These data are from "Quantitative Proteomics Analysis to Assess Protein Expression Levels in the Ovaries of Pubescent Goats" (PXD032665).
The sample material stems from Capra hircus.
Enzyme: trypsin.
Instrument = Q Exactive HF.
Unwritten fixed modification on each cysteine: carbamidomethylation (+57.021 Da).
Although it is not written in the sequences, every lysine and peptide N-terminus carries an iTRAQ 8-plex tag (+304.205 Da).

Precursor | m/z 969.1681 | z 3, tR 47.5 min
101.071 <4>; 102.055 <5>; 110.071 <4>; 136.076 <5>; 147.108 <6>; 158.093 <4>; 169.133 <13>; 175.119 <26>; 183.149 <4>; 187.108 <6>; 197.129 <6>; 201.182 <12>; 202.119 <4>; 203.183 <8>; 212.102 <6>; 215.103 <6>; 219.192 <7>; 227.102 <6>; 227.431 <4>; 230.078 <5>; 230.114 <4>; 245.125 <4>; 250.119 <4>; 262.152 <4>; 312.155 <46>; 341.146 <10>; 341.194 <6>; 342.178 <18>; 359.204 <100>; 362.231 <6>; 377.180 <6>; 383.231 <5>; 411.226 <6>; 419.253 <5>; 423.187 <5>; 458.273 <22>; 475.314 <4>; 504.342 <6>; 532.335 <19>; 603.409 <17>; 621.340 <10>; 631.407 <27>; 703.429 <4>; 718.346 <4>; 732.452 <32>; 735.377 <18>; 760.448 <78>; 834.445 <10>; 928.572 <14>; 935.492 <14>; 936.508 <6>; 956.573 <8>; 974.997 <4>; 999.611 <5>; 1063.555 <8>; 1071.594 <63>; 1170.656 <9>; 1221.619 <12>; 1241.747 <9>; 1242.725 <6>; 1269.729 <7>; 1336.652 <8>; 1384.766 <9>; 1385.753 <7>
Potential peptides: no peptide assigned